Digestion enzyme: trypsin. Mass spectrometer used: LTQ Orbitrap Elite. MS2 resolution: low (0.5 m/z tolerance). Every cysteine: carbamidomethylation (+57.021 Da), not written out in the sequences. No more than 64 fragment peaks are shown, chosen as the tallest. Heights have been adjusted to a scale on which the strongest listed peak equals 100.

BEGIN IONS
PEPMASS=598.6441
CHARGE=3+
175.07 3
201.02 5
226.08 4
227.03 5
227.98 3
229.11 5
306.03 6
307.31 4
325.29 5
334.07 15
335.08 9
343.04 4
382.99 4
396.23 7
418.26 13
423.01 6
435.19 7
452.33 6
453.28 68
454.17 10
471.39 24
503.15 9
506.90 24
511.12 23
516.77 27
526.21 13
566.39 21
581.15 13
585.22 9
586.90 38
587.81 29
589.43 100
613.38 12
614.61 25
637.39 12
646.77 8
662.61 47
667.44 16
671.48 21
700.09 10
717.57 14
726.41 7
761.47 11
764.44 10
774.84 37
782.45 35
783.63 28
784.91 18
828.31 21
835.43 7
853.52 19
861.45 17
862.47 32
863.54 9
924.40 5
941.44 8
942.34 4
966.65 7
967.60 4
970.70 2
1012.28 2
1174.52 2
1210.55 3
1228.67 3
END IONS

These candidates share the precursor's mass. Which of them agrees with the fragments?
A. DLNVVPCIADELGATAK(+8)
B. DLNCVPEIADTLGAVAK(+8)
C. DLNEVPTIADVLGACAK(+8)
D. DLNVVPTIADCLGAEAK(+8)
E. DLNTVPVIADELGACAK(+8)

Candidate B.

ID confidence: firm
Fragment assignments:
m/z 226.08: y2
m/z 325.29: y3
m/z 396.23: y4
m/z 453.28: y5
m/z 566.39: y6
m/z 667.44: y7
m/z 782.45: y8
m/z 853.52: y9
m/z 966.65: y10
m/z 646.77: y13^2
m/z 229.11: b2
m/z 343.04: b3
m/z 503.15: b4
m/z 828.31: b7
m/z 941.44: b8
m/z 471.39: b8^2
m/z 506.90: b9^2
m/z 1228.67: b11
m/z 614.61: b11^2
m/z 671.48: b12^2
m/z 700.09: b13^2
m/z 784.91: b15^2
m/z 307.31: y3-H2O
m/z 764.44: y8-H2O
m/z 835.43: y9-H2O
m/z 418.26: y9-H2O^2
m/z 637.39: y13-H2O^2
m/z 717.57: y14-H2O^2
m/z 585.22: b5-NH3
m/z 924.40: b8-NH3
m/z 1210.55: b11-H2O
m/z 662.61: b12-H2O^2
m/z 454.17: y5 isotope
m/z 942.34: b8 isotope
m/z 967.60: y10 isotope